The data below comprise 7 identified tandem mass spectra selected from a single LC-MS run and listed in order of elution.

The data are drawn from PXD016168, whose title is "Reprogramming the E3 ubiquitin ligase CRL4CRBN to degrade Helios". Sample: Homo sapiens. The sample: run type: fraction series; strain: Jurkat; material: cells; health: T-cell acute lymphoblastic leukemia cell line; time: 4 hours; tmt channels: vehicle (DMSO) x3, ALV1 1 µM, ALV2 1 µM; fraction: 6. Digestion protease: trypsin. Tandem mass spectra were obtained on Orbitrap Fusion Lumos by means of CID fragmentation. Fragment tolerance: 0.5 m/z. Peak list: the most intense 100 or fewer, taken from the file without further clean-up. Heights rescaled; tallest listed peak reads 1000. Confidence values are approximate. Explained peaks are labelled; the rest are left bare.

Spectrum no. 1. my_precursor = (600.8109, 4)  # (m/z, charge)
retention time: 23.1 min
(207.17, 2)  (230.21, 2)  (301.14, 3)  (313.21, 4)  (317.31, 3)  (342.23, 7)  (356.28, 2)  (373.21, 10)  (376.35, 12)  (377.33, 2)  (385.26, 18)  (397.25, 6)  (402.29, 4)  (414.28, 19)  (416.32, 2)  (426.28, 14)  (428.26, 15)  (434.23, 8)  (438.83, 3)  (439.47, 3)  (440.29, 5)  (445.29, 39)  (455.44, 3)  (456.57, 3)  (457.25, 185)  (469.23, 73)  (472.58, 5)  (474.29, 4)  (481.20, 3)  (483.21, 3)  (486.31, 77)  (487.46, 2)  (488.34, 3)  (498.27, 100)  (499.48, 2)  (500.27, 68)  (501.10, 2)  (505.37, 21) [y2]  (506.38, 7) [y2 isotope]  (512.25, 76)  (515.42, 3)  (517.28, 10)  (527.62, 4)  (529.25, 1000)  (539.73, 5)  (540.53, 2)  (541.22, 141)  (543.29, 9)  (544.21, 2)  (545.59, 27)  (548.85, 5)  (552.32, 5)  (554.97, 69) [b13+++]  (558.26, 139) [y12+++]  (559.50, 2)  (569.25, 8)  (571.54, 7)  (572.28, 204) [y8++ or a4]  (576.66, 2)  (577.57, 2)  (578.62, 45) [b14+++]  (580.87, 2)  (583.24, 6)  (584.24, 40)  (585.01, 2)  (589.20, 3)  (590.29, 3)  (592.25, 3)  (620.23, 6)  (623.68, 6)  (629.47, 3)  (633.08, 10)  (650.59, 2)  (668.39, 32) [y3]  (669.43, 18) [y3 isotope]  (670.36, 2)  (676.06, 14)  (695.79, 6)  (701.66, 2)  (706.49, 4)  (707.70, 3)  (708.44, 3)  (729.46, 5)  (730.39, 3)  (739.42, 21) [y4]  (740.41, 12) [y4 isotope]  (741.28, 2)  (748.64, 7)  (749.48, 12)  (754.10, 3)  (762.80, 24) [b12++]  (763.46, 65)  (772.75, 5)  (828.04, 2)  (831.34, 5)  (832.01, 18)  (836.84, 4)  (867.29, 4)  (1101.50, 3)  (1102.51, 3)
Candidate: [TMT6plex]-SPEGEQEDRPGLHAYEK[TMT6plex]
Conf.: 99%
Competing matches: none found
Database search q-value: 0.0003

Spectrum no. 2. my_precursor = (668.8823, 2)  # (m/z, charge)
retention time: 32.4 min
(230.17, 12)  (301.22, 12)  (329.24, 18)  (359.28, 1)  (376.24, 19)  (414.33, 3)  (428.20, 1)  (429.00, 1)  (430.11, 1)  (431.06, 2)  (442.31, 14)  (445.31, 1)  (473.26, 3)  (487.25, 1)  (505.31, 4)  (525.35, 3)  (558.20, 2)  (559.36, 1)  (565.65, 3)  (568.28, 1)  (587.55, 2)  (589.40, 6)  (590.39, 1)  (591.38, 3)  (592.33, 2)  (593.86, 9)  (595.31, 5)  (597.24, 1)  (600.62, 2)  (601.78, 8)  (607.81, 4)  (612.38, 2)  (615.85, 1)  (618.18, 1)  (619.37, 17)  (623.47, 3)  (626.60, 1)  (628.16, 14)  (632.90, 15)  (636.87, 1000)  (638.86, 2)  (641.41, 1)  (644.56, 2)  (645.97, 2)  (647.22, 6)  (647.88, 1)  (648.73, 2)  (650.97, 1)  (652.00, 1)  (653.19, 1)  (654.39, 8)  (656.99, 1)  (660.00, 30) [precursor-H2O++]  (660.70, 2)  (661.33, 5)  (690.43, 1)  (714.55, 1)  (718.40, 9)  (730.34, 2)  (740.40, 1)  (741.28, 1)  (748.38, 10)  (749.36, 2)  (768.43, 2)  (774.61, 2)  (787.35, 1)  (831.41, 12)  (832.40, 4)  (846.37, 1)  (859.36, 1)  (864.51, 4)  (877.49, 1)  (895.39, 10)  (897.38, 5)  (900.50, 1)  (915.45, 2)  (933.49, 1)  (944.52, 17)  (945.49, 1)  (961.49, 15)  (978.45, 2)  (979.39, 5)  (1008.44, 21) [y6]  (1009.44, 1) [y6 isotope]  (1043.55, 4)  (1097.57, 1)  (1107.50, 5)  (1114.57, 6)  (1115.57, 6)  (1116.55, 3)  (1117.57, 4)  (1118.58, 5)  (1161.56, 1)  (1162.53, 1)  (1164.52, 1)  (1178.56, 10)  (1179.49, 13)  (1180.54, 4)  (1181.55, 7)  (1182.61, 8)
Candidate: [TMT6plex]-VLM[Oxidation]ENEK[TMT6plex]
Conf.: 90%
Competing matches: none found
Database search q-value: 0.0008

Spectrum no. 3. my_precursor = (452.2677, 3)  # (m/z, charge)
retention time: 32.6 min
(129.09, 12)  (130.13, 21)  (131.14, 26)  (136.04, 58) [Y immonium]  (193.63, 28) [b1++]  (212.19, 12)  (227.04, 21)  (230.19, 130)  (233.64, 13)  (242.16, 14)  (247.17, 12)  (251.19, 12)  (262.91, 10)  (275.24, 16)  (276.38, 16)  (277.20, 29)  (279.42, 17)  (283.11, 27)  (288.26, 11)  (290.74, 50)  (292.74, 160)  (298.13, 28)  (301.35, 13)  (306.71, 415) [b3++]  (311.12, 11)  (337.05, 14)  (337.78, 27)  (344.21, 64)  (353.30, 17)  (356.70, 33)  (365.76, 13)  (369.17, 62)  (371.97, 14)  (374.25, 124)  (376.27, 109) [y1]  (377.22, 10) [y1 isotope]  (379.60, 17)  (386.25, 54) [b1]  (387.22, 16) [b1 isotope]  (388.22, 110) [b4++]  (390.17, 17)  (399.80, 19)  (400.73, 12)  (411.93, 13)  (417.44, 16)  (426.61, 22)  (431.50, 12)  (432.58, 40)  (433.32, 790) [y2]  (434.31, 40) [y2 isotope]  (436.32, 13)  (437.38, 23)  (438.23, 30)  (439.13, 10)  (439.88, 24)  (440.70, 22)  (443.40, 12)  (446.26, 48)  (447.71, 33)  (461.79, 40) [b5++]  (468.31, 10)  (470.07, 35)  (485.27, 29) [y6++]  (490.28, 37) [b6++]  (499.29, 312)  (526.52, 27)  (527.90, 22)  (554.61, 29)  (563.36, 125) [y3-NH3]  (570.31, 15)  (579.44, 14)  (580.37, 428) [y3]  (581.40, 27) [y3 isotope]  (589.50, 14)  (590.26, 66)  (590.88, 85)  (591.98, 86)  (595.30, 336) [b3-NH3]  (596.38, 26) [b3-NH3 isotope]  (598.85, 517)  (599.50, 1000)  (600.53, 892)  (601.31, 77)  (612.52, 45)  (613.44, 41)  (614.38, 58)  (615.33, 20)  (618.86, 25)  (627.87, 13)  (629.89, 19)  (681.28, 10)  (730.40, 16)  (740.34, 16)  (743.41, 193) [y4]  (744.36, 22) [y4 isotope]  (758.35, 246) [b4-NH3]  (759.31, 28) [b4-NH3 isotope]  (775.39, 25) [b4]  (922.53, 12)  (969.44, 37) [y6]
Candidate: [TMT6plex]-RPEYFGK[TMT6plex]
Conf.: 99%
Competing matches: none found
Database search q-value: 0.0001

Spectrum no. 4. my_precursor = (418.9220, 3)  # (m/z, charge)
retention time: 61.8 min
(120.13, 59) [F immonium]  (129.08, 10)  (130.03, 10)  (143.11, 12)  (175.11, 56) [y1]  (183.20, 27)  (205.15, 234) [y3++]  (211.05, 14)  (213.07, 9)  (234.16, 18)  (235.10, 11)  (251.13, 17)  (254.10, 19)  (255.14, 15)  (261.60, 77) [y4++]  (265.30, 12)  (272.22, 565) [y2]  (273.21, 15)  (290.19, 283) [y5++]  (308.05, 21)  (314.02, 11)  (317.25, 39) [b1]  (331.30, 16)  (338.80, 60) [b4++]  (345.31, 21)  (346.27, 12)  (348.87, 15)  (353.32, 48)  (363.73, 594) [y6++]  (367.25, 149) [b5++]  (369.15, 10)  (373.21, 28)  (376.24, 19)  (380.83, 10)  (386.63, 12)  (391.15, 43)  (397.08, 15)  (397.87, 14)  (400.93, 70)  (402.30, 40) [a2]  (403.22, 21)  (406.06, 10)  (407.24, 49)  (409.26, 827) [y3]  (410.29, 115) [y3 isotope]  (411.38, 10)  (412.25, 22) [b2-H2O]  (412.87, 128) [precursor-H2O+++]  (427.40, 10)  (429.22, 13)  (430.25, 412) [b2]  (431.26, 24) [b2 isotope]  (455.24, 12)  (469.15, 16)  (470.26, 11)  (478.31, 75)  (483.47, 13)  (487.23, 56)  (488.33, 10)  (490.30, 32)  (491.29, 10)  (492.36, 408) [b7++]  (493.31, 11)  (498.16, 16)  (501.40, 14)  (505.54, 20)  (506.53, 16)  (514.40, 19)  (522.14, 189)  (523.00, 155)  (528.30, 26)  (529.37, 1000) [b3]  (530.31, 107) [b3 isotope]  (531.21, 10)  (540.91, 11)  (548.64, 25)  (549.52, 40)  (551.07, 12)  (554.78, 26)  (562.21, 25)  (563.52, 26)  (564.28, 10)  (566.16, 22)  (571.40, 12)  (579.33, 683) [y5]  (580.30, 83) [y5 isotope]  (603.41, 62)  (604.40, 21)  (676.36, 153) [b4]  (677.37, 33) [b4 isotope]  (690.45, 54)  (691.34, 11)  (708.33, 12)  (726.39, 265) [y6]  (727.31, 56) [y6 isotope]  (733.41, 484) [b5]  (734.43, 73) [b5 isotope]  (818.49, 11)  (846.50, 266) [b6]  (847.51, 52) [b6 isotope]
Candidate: [TMT6plex]-SIVFGIHPR
Conf.: 99%
Competing matches: none found
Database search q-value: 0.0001

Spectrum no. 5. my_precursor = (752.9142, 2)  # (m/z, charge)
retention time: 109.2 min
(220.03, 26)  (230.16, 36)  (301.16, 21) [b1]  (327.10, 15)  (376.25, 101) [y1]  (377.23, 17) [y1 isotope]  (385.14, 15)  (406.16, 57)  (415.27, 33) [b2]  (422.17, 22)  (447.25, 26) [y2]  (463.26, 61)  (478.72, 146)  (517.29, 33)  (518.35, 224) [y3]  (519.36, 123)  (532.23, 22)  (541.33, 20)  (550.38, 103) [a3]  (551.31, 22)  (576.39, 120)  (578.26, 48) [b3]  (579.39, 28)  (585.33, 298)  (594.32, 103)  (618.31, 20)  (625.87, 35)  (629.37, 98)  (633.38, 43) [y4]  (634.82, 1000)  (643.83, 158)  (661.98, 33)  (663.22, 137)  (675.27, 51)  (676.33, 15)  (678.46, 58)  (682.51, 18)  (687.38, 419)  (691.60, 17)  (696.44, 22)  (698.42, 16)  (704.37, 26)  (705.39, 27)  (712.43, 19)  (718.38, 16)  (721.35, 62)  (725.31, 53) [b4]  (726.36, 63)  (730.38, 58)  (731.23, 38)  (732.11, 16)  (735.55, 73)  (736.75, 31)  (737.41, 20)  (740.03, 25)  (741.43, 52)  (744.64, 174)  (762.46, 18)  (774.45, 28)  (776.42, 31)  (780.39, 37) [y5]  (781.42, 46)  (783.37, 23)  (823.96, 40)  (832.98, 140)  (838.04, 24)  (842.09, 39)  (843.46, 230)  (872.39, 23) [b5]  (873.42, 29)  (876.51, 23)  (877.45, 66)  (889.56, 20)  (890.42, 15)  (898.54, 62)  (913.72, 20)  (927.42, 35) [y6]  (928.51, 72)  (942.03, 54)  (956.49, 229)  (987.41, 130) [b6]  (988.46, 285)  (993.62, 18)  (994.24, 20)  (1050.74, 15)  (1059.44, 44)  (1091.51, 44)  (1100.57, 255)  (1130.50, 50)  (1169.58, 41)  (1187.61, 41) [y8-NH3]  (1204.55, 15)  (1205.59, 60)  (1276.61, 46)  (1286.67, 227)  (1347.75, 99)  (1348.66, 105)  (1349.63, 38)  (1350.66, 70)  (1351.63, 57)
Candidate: [TMT6plex]-ANYFFDAAK[TMT6plex]
Conf.: 90%
Competing matches: none found
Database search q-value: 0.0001

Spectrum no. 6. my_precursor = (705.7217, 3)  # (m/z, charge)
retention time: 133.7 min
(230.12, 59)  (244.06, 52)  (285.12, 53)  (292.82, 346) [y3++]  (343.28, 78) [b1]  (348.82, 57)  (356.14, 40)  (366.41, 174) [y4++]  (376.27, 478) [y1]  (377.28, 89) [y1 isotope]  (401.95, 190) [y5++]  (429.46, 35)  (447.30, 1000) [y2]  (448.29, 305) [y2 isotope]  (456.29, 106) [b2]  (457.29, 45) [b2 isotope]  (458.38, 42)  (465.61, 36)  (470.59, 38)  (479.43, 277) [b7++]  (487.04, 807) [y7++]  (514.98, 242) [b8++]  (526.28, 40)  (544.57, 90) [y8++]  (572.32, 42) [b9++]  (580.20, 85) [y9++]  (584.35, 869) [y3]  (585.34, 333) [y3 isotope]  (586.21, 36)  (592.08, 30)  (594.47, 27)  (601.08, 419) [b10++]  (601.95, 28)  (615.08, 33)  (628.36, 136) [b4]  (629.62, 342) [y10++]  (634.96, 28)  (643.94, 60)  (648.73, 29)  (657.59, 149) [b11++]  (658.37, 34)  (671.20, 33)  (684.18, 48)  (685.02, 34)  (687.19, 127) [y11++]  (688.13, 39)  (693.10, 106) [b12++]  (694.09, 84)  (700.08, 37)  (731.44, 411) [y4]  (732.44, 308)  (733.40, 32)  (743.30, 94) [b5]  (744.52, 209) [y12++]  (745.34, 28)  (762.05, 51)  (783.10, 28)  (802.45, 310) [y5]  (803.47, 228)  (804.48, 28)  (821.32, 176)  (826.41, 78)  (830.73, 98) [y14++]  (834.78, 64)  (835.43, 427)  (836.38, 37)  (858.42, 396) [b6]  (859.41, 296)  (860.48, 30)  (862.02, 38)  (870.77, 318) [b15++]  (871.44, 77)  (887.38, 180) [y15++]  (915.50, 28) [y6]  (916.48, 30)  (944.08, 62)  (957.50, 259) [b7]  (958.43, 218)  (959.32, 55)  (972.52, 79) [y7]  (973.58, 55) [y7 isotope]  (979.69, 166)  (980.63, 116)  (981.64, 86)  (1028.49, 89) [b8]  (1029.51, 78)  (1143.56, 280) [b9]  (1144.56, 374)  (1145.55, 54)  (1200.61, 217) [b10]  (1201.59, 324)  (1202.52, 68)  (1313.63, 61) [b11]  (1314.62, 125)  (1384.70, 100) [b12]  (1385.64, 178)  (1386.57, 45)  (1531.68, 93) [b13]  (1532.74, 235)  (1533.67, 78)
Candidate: [TMT6plex]-LLGDDDVADGLAFHAK[TMT6plex]
Conf.: 99%
Competing matches: none found
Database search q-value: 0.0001

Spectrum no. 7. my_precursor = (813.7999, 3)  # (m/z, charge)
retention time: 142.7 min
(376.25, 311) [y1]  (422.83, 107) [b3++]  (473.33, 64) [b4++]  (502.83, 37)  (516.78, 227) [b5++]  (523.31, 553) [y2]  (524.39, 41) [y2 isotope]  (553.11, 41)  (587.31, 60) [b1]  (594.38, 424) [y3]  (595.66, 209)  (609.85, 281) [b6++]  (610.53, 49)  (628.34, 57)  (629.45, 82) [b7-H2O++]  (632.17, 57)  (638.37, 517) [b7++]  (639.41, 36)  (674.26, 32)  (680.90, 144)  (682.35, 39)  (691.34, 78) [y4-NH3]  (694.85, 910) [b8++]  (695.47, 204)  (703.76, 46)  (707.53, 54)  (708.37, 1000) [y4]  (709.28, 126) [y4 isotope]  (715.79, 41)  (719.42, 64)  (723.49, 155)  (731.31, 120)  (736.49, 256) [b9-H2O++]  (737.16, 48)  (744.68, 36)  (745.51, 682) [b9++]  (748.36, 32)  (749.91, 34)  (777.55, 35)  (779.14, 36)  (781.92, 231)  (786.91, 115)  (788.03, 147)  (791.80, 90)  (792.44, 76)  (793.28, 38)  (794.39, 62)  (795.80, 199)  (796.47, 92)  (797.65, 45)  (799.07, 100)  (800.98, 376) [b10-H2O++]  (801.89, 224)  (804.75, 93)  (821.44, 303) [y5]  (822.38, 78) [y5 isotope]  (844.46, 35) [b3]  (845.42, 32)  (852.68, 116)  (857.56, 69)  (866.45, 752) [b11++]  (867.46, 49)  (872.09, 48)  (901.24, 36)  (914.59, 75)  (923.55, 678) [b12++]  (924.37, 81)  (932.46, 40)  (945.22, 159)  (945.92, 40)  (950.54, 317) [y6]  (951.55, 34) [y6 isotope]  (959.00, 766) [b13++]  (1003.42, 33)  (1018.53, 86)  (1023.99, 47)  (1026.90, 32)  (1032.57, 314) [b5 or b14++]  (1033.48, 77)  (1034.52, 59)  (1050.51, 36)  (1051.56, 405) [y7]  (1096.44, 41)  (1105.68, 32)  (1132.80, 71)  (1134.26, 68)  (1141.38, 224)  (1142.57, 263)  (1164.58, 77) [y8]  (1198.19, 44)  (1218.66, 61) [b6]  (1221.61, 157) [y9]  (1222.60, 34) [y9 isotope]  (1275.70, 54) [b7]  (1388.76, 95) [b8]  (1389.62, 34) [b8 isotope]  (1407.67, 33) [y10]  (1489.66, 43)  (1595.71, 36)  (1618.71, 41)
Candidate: [TMT6plex]-K[TMT6plex]QETSWGLTEINAFK[TMT6plex]
Conf.: 99%
Competing matches: none found
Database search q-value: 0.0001